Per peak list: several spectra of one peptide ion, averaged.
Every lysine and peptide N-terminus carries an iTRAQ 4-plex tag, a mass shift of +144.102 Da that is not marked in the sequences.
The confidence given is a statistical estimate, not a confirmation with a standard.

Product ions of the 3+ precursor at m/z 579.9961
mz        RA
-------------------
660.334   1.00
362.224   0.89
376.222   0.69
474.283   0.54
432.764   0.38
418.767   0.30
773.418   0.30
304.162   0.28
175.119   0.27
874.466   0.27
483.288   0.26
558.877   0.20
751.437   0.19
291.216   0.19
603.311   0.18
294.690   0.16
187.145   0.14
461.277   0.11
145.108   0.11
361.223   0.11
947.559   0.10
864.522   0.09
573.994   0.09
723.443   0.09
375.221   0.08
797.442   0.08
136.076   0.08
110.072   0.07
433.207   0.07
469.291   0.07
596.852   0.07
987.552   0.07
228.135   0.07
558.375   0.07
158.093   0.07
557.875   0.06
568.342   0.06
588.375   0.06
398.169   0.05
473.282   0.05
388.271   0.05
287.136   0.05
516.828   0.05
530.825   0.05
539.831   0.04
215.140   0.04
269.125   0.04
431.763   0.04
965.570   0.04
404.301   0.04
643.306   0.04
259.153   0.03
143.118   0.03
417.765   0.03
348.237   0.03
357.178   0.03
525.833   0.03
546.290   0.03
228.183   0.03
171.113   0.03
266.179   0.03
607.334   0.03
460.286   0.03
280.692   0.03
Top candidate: NKGYLTIGGIEER
Certainty: very high
Molecular formula: C71[13C]6H128N20[15N]2O23
Calculated monoisotopic mass: 1736.9665 Da
Matched intensity: 69%
Backbone bonds with an ion: 12 of 12
Taxon: Plasmodium falciparum
Fragment matches: 660.334 = y6; 376.222 = b4++; 474.283 = b6-H2O++; 432.764 = b5++; 773.418 = y7; 304.162 = y2; 175.119 = y1; 874.466 = y8; 483.288 = b6++; 751.437 = b4; 603.311 = y5; 294.690 = b3++; 187.145 = internal LT-CO; 145.108 = tag ion; 947.559 = b6-H2O; 864.522 = b5; 573.994 = precursor-H2O+++; 723.443 = a4; 136.076 = imm. Y; 433.207 = y3; 596.852 = b9++; 987.552 = y9; 228.135 = internal IGG; 158.093 = y1-NH3; 568.342 = b8++; 588.375 = b3; 287.136 = y2-NH3; 530.825 = b7-H2O++; 539.831 = b7++; 215.140 = internal LT; 965.570 = b6; 643.306 = y6-NH3; 259.153 = b1; 143.118 = internal IG-CO; 357.178 = internal GGIE; 546.290 = y4; 171.113 = internal IG; 266.179 = b2++

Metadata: The sample originates from Plasmodium falciparum. Fragmentation | HCD.